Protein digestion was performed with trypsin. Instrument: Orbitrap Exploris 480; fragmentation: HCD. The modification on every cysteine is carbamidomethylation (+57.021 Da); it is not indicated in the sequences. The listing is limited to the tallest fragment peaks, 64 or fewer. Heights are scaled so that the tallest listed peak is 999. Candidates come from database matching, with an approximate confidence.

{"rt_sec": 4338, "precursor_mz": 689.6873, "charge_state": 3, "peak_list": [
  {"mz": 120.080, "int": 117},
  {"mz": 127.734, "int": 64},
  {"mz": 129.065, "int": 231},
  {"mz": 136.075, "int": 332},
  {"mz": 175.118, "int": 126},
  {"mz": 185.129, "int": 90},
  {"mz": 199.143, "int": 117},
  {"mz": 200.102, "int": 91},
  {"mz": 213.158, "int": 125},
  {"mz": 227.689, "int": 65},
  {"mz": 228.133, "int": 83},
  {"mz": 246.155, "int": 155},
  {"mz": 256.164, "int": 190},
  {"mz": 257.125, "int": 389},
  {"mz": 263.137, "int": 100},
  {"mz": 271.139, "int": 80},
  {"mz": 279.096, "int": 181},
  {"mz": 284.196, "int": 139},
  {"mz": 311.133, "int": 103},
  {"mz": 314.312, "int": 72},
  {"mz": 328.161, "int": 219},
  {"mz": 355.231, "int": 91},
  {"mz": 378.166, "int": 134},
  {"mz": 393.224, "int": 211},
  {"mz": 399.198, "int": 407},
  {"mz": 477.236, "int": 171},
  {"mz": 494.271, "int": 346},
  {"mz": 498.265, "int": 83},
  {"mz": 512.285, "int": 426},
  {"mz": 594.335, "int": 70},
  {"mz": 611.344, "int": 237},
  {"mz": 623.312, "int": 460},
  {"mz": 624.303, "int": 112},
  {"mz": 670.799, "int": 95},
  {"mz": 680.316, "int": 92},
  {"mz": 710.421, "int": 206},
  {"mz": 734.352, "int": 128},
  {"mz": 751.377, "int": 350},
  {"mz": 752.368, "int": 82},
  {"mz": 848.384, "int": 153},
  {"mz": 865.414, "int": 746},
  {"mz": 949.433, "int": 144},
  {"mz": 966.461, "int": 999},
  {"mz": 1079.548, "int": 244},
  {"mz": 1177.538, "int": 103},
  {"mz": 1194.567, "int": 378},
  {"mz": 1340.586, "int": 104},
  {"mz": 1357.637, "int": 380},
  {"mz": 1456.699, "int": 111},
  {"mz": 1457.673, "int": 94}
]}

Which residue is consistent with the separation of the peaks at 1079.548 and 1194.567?
Observed 115.019, residue mass 115.027, matched to aspartate (D).

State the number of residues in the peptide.
A total of 19 residues.

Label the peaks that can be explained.
120.080	immonium F
129.065	b2
136.075	immonium Y
175.118	y1
185.129	int AI
199.143	int VV
200.102	int AQ
213.158	int IV
246.155	y2
256.164	int AAI
257.125	b3
263.137	int VY
271.139	int AQA
279.096	int YD
284.196	int AIV
311.133	b4-NH3
328.161	b4
355.231	int AAIV
378.166	int VYD
393.224	y3
399.198	b5
477.236	int VVYD
494.271	y4
512.285	b6
611.344	b7
623.312	y5
670.799	y11-NH3^2+
710.421	b8
734.352	y6-NH3
751.377	y6
848.384	y7-NH3
865.414	y7
949.433	y8-NH3
966.461	y8
1079.548	y9
1177.538	y10-NH3
1194.567	y10
1357.637	y11
1456.699	y12

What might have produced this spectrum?
* GAQAAIVVYDITNQETFAR: 99%

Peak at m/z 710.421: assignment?
The peak at m/z 710.421 is assigned to b8, which represents the first 8 residues (GAQAAIVV), charge 1+.

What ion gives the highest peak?
m/z 966.461, ion y8, the last 8 residues (TNQETFAR), charge 1+.

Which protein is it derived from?
Ras-related protein Rab-5B (RAB5B, P61020), residues 92 to 110.